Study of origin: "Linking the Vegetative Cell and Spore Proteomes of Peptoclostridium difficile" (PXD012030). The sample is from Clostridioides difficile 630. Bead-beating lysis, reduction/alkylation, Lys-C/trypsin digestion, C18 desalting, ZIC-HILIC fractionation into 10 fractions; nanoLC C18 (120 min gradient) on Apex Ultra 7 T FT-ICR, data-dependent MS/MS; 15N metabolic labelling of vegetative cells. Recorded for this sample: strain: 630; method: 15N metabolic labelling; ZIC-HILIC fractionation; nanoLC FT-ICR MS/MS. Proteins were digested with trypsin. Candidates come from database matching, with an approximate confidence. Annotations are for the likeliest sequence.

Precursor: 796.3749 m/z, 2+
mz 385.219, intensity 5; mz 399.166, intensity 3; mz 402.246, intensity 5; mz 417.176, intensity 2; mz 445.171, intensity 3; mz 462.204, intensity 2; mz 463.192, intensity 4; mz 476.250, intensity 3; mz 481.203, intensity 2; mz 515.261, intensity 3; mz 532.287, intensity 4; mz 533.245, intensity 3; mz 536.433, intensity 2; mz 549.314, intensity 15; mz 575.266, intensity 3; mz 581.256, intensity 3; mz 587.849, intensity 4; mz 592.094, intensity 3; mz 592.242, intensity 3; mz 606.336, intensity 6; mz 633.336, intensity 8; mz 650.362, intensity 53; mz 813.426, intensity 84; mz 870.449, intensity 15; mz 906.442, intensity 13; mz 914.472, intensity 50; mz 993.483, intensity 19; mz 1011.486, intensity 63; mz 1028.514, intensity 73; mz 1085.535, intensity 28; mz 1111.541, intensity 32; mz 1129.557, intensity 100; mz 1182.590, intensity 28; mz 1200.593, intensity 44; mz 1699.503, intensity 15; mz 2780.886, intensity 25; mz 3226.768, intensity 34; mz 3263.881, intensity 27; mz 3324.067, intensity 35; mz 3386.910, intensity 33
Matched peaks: 385.22 is y3-NH3 | 402.25 is y3 | 445.17 is b4-H2O | 476.25 is internal-TFNL | 532.29 is y4-NH3 | 549.31 is y4 | 633.34 is y5-NH3 | 650.36 is y5 | 813.43 is y6 | 914.47 is y7 | 1011.49 is y8-NH3 | 1028.51 is y8 | 1129.56 is y9 | 1182.59 is y10-H2O | 1200.59 is y10
Putative peptide: FDEATNTYTFNLR, secure
Molecular formula: C71H102N18O24; Monoisotopic mass: 1590.7314 Da; Mass error: +2.4 ppm; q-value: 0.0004; Source protein: ABC-type transport system, oligopeptide-family extracellular solute-binding protein (oppA, Q18A51); Residues: 87-99; Taxon: Clostridioides difficile; Precursor neutral mass: 1590.735 Da; Order not fixed by the main ion series: F1-E3, N11-R13